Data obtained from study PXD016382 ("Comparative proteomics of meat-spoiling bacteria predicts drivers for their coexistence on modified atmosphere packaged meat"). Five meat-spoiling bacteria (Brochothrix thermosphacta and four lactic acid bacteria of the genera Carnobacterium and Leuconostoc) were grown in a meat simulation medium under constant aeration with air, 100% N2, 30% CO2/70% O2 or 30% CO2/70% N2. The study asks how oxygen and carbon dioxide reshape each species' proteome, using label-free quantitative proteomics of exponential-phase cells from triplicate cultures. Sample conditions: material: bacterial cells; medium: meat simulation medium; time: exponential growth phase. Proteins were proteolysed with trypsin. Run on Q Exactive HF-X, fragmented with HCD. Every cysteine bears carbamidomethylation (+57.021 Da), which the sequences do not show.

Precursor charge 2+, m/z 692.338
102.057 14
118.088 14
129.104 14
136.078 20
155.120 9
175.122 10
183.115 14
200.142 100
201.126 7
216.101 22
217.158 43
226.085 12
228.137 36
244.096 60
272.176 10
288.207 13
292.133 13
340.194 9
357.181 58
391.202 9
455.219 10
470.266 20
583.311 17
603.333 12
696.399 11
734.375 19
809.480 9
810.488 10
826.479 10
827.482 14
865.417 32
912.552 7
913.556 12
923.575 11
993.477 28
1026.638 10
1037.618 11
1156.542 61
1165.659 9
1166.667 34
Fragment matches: y1 175.122; y2 288.207; y4 603.333; y5 734.375; y6 865.417; y7 993.477; y8 1156.542; b2 228.137; b3 391.202; a2 200.142; YQ internal 292.133; immonium E 102.057; immonium Y 136.078
Candidates:
#1 NIYQMMWEIR, 99%
Formula: C62H94N16O16S2; Monoisotopic mass: 1382.6475 Da; Precursor neutral mass: 1382.661 Da; Residues whose order the peaks leave open: N1-I2, W7-E8
Another precursor seems to contribute: NELLLKDPLEVV [z=2] - y1 118.088; y2 217.158; b2 244.096; b3 357.181; b4 470.266; b7 826.479; y8 912.552; b10 1165.659